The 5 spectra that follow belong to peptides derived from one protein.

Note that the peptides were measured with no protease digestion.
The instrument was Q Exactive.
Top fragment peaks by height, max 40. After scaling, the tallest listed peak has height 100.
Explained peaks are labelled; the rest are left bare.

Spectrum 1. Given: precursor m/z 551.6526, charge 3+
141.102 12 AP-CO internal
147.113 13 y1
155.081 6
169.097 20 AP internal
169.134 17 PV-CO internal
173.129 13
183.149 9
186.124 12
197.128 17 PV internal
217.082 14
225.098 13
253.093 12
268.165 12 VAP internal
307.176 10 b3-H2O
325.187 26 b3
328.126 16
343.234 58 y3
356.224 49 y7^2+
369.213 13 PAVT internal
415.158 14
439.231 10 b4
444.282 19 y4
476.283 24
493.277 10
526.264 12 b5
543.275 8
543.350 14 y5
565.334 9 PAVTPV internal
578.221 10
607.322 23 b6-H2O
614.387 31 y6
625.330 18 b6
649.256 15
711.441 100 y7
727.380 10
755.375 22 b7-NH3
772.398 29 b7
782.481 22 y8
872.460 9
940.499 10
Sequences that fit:
1. NPLNSVFVAPAVTPVK: 0.99

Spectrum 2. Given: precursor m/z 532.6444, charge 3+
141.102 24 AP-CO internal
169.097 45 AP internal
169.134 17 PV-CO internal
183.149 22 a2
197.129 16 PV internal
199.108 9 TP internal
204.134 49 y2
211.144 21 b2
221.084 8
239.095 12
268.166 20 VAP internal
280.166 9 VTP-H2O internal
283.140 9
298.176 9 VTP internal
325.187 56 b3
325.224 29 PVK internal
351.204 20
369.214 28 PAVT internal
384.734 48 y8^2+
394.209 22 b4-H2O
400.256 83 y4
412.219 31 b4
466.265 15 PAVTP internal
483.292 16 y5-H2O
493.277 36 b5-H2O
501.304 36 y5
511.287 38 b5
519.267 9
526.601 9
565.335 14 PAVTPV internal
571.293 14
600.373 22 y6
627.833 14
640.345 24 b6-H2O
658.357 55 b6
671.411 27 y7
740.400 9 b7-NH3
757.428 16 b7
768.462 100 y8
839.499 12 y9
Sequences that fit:
1. PLNSVFVAPAVTPVKG: 0.99

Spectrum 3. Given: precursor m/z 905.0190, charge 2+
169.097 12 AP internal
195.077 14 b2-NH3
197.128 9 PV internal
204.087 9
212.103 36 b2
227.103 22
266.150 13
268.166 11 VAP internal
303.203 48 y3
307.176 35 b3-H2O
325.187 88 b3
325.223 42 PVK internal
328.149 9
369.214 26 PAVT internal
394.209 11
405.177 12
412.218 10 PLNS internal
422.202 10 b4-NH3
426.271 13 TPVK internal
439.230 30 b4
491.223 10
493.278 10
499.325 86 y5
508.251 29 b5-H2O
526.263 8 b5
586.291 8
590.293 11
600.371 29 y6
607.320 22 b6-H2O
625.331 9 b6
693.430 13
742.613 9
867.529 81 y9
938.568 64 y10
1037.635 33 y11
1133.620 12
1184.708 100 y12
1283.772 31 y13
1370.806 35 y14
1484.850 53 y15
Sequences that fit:
1. NPLNSVFVAPAVTPVKGV: 0.99

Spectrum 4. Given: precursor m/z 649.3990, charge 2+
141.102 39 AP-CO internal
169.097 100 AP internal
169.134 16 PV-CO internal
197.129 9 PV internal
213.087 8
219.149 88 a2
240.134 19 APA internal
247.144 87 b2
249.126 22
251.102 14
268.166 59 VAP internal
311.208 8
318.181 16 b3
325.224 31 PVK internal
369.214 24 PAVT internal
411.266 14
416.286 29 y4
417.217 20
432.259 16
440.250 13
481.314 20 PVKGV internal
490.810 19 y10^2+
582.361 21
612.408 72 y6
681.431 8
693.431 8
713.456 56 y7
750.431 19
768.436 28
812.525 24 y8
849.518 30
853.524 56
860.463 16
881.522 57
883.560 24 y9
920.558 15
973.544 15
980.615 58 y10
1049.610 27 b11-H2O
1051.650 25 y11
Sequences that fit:
1. FVAPAVTPVKGVL: 0.99

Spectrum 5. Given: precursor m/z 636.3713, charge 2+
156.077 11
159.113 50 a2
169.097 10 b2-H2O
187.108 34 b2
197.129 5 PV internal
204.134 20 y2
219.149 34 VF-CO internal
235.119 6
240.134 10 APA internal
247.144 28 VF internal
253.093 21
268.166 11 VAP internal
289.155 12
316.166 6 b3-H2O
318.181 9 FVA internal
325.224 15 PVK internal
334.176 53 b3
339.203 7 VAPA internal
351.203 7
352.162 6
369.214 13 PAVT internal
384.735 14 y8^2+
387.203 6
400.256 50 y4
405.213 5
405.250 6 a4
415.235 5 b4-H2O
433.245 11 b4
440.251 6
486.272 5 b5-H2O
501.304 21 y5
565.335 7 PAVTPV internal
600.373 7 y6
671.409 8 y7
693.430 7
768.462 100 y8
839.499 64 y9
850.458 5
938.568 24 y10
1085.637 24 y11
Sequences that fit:
1. SVFVAPAVTPVKG: 0.99

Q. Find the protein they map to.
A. Cyclic GMP-AMP phosphodiesterase SMPDL3A (Smpdl3a, P70158, Mus musculus).

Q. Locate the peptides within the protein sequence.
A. NPLNSVFVAPAVTPVK (305-320), NPLNSVFVAPAVTPVKGV (305-322), PLNSVFVAPAVTPVKG (306-321), SVFVAPAVTPVKG (309-321), FVAPAVTPVKGVL (311-323).

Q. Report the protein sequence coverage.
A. 4% of the sequence (19 out of 445 residues).